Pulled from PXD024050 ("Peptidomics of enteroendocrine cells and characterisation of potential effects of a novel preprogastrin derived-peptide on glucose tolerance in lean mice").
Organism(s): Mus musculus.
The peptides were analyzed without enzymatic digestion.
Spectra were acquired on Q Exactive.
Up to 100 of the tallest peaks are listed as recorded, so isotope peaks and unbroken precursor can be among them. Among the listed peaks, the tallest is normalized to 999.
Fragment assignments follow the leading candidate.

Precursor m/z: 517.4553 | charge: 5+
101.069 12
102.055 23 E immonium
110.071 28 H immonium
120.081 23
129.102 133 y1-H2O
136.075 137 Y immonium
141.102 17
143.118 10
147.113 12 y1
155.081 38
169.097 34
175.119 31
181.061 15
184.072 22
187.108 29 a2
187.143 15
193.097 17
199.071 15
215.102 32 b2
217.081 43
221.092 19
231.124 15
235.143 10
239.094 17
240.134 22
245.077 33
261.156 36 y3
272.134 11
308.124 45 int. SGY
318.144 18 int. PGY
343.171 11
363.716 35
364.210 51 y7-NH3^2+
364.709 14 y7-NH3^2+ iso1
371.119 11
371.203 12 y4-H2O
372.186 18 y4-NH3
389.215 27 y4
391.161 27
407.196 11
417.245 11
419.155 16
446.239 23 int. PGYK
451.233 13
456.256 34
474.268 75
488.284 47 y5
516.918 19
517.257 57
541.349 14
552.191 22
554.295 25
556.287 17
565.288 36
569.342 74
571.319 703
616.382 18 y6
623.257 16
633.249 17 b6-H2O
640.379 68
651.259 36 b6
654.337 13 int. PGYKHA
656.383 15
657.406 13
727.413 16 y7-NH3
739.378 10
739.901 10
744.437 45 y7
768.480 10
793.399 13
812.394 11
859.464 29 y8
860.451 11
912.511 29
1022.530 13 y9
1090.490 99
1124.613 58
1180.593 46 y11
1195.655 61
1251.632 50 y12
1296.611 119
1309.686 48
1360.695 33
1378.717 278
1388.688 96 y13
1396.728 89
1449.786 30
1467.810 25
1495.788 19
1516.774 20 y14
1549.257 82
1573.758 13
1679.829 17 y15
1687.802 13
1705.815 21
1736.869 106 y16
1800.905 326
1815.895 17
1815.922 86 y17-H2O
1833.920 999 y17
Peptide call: VDESGYVPGYKHAGTYDQKVQGGK (99%)
Mods: none | Formula: C114H171N31O38 | Monoisotopic mass: 2582.2401 Da | Precursor error: -0.0 ppm | Bonds covered: 17 of 23 | Protein: Tubulin polymerization-promoting protein (Tppp, Q7TQD2) | Species: Mus musculus | Neutral mass: 2582.240 Da